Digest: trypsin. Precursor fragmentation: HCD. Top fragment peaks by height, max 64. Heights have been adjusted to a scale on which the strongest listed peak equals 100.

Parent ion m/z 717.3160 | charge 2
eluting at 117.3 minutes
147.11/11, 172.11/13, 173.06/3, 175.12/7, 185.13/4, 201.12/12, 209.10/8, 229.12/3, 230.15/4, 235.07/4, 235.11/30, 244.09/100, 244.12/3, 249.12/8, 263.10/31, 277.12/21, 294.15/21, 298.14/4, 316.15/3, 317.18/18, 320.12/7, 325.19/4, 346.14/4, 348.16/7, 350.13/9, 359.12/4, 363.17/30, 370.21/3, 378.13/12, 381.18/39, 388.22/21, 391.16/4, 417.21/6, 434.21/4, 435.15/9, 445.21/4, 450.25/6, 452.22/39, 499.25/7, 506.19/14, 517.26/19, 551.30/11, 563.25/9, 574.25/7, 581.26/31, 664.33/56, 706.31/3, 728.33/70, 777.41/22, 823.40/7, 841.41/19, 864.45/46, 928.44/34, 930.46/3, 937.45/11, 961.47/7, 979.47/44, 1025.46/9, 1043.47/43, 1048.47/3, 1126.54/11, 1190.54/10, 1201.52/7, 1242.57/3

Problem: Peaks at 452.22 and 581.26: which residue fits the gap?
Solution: With a residue mass of 129.04, glutamate (E) matches the gap of 129.04.

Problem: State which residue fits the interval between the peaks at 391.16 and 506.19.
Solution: Measured gap 115.03 versus residue mass 115.03: a match to aspartate (D).

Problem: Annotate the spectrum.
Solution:
b3: 244.09
y6: 728.33
y6-64: 664.33
y8-64: 864.45
y9-64: 979.47
y9: 1043.47
y4: 452.22
y3: 381.18
y8: 928.44
y5: 581.26
int. DF: 263.10
y3-18: 363.17
int. DF-28: 235.11
y7-64: 777.41
y4-64: 388.22
y2: 294.15
y2-17: 277.12
y7: 841.41
y5-64: 517.26
y3-64: 317.18
b5: 506.19
int. DFD: 378.13
int. SL: 201.12
y10-64: 1126.54
y1: 147.11
y10: 1190.54
int. GDFD: 435.15
y5-18: 563.25
y9-18: 1025.46
int. FDS: 350.13
int. FEA: 348.16
y7-18: 823.40
int. GDF: 320.12
int. DSL-18: 298.14
y4-18: 434.21
b4: 391.16
int. SM(ox): 235.07
y2-64: 230.15
int. GD: 173.06
int. DSL: 316.15

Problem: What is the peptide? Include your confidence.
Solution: AGDFDSLFEASM(ox)K
ID confidence: 0.99
Could also be: n/a